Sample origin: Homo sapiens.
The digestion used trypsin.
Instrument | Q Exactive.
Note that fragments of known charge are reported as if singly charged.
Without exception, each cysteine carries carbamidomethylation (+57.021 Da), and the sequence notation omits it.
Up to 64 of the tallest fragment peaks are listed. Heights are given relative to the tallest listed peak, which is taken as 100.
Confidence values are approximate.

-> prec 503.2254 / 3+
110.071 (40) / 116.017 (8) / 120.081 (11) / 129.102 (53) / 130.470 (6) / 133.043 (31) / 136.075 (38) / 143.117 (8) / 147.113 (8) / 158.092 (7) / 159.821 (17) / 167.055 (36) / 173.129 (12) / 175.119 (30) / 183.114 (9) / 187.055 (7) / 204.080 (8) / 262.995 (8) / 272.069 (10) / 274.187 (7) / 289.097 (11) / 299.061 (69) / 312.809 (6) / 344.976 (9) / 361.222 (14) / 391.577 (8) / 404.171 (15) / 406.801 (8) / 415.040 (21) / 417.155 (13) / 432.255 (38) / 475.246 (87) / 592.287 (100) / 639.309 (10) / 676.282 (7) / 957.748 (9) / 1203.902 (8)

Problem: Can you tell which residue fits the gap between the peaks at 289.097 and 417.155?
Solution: A difference of 128.058 is observed; it matches glutamine (Q), residue mass 128.059.

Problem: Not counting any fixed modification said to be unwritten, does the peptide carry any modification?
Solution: Negative.

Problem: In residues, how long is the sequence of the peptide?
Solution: 13 residues long.

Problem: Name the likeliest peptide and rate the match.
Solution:
- QCQPSDTVCASVR: very strong

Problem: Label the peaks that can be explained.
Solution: 133.043 [immonium C(cam)], 158.092 [y1-NH3], 175.119 [y1], 272.069 [b2-NH3], 274.187 [y2], 289.097 [b2], 361.222 [y3], 417.155 [b3], 432.255 [y4], 592.287 [y5]

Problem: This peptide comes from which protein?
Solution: Lymphocyte antigen 6H (LY6H, O94772), residues 44 to 56.